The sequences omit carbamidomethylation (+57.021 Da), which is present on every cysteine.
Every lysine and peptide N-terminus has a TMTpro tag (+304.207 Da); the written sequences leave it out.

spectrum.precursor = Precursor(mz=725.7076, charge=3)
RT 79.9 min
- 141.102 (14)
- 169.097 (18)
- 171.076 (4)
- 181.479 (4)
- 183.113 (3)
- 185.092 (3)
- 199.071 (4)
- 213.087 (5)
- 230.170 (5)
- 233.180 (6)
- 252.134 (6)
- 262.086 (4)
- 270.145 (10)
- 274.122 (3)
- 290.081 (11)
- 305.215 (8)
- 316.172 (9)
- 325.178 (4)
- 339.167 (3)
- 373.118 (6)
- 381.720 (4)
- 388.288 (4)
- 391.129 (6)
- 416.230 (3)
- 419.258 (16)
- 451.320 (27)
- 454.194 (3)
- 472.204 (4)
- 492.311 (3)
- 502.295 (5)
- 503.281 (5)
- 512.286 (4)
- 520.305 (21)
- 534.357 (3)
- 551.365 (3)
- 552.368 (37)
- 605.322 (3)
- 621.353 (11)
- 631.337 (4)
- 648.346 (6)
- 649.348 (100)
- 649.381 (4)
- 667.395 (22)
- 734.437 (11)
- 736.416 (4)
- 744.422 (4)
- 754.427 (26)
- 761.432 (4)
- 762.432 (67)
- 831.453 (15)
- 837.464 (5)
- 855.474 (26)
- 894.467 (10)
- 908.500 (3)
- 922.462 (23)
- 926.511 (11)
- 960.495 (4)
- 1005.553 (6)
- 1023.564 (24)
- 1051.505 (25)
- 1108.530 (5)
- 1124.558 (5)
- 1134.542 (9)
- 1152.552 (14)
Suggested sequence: NTELCETPATSDTK
Posterior probability: 99%
Mods: only the fixed ones
Molecular formula: C78[13C]14H153N19[15N]4O34S
Theoretical neutral mass: 2174.1022 Da
Intensity explained: 86%
Protein: UBX domain-containing protein 4 (Ubxn4, A0A0R4J078)
Stretches of unproven order: none
Interpreted peaks:
141.102: PA-CO internal
169.097: PA internal
252.134: TPA-H2O internal
262.086: CE-CO internal
270.145: TPA internal
274.122: LC internal
290.081: CE internal
305.215: intact tag
373.118: CET-H2O internal
391.129: CET internal
419.258: b1
451.320: y1
472.204: PATSD internal
492.311: a2
502.295: b2-H2O
503.281: b2-NH3
512.286: y7++
520.305: b2
534.357: y2-H2O
552.368: y2
621.353: a3
631.337: b3-H2O
649.348: b3
649.381: y3-H2O
667.395: y3
734.437: a4
736.416: y4-H2O
744.422: b4-H2O
754.427: y4
762.432: b4
837.464: y5-H2O
855.474: y5
894.467: a5
908.500: y6-H2O
922.462: b5
926.511: y6
1005.553: y7-H2O
1023.564: y7
1051.505: b6
1124.558: a7
1134.542: b7-H2O
1152.552: b7

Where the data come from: Species in the dataset: Homo sapiens and Mus musculus. Sample details: run type: fraction series; material: hippocampus; tmt channels: wild type and Crbn knockout mice (4 each); fraction: 10. The digest was prepared with trypsin. Instrument: Orbitrap Eclipse; fragmentation: HCD.